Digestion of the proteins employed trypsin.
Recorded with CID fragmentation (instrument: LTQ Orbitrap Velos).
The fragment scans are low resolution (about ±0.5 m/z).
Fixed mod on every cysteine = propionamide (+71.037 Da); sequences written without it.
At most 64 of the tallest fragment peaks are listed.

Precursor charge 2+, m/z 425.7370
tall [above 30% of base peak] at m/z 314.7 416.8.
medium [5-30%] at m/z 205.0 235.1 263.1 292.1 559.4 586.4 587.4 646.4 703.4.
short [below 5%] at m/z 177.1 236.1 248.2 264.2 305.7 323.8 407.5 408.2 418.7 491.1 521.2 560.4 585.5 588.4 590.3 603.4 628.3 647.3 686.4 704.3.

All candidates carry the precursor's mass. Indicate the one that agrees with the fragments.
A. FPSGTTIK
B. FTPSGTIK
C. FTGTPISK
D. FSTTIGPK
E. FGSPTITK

Candidate E. The b and y ions that match come to 2 for A, 3 for B, 4 for C, 3 for D and 8 for E.

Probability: 99%
Annotation:
559.4  y5
646.4  y6
323.8  y6 2+
703.4  y7
205.0  b2
292.1  b3
628.3  y6-H2O
314.7  y6-H2O 2+
177.1  a2
416.8  precursor-H2O 2+
560.4  y5 isotope
647.3  y6 isotope